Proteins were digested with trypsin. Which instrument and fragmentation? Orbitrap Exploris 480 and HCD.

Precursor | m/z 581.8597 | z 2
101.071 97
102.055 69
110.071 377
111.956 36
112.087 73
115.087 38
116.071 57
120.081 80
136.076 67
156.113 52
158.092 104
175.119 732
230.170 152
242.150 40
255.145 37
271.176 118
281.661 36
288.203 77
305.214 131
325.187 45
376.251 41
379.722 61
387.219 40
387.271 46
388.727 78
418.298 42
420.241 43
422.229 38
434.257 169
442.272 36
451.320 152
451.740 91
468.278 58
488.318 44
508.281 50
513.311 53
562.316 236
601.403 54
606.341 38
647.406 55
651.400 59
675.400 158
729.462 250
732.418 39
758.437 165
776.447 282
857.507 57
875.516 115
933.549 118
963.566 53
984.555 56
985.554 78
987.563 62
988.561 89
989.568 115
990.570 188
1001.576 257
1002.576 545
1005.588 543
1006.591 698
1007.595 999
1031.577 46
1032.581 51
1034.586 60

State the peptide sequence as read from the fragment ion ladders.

Taking the precursor at m/z 581.8597 with its charge of 2+, we get a neutral mass of 1161.705 Da.

y series (read from the C-terminus; start 19.018, water plus a proton):
y1 175.119: +156.101 = R
y2 288.203: +113.084 = L/I
y3 387.271: +99.068 = V
y4 488.318: +101.047 = T
y5 601.403: +113.085 = L/I
y6 729.462: +128.059 = Q
Last y ion to whole peptide (MH+): 433.25 = E with the terminal +304.21

b ions read from the N-terminal end; the starting point is a proton (1.007):
b1 434.257: +433.250 = E with the terminal +304.21
b2 562.316: +128.059 = Q
b3 675.400: +113.084 = L/I
b4 776.447: +101.047 = T
b5 875.516: +99.069 = V
Difference between MH+ less water and the last b ion: 269.19 = a gap that may be L/I + R (this step gives no order)

Peptide matched to the spectrum: (tmtpro)-EQLTVLR, computed mass 1161.704 Da. The steps do not tell L from I, so the letters chosen there are not shown by the ladders.

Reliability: 99%
Peak identities:
* 101.071 = immonium Q
* 102.055 = immonium E
* 112.087 = immonium R-NH3
* 158.092 = y(1)-NH3
* 175.119 = y(1)
* 271.176 = y(2)-NH3
* 288.203 = y(2)
* 305.214 = tag ion
* 387.271 = y(3)
* 434.257 = b(1)
* 488.318 = y(4)
* 562.316 = b(2)
* 601.403 = y(5)
* 647.406 = a(3)
* 675.400 = b(3)
* 729.462 = y(6)
* 758.437 = b(4)-H2O
* 776.447 = b(4)
* 857.507 = b(5)-H2O
* 875.516 = b(5)